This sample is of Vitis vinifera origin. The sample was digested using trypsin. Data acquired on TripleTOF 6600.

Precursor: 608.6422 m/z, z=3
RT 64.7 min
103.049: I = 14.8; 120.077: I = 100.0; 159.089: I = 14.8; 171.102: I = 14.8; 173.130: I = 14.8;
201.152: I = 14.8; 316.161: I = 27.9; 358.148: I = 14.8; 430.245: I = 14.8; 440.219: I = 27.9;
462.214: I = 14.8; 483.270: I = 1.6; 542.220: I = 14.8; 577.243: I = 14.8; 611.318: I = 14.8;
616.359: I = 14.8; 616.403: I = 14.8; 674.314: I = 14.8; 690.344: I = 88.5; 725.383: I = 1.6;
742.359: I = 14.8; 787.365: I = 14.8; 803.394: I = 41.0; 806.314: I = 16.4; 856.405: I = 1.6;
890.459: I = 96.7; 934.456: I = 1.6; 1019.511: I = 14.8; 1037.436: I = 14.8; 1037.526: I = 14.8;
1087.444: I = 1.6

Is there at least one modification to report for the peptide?
No, none to report.

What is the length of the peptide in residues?
17 residues.

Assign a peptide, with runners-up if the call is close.
AGPVDAYLFSLIDEDAK, firm

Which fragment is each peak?
y3-NH3 at 316.16 | b5 at 440.22 | y4 at 462.21 | y5 at 577.24 | b7 at 674.31 | y6 at 690.34 | y7 at 803.39 | y8 at 890.46 | b9 at 934.46 | y9-H2O at 1019.51 | y9 at 1037.53

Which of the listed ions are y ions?
y4, y5, y6, y7, y8 and y9.

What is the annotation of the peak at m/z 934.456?
What appears at m/z 934.456 is b9, namely the first 9 residues (AGPVDAYLF), charge 1+.

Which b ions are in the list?
b5, b7 and b9.